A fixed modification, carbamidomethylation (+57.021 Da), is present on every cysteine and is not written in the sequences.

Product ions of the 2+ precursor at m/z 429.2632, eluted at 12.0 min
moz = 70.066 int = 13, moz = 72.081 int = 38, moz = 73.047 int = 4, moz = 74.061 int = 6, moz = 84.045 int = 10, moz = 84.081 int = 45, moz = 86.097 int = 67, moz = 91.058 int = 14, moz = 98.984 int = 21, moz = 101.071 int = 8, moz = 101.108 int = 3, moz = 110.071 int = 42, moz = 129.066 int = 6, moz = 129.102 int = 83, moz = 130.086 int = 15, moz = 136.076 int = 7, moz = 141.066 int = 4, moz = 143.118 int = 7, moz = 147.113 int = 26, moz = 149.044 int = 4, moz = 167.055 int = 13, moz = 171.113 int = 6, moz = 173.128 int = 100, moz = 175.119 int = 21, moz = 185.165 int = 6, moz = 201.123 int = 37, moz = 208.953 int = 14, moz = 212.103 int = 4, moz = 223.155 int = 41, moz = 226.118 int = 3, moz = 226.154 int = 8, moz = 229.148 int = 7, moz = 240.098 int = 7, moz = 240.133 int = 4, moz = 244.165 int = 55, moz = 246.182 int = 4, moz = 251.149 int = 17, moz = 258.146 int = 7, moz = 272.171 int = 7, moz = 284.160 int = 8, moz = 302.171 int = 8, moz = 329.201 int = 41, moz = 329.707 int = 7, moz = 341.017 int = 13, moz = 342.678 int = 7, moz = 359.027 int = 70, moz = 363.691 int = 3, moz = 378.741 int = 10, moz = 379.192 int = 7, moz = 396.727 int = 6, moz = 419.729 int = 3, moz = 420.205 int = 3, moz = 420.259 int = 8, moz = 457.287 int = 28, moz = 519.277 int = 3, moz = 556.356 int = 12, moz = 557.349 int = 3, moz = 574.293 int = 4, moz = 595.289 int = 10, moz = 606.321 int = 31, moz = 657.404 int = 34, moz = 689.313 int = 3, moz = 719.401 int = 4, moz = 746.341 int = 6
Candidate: TVTVKGPR (prob. 0.99)
Modified residues: none | Chemical formula: C37H68N12O11 | Intensity explained: 34% | Cleavages seen: 6 of 7 | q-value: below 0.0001 | Order taken from the database: K5-G6
Identified fragments:
  70.07 immonium P
  72.08 immonium V
  74.06 a1
  84.08 immonium K-NH3
  101.11 immonium K
  173.13 a2
  175.12 y1
  201.12 b2
  229.15 y4++
  272.17 y2
  284.16 b3-H2O
  302.17 b3
  378.74 y7++
  420.26 p-H2O++
  457.29 y4
  556.36 y5
  657.40 y6

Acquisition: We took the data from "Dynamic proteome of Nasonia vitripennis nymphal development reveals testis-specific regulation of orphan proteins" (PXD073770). Origin (species): Nasonia vitripennis. The sample was digested using trypsin. The data come from Q Exactive HF.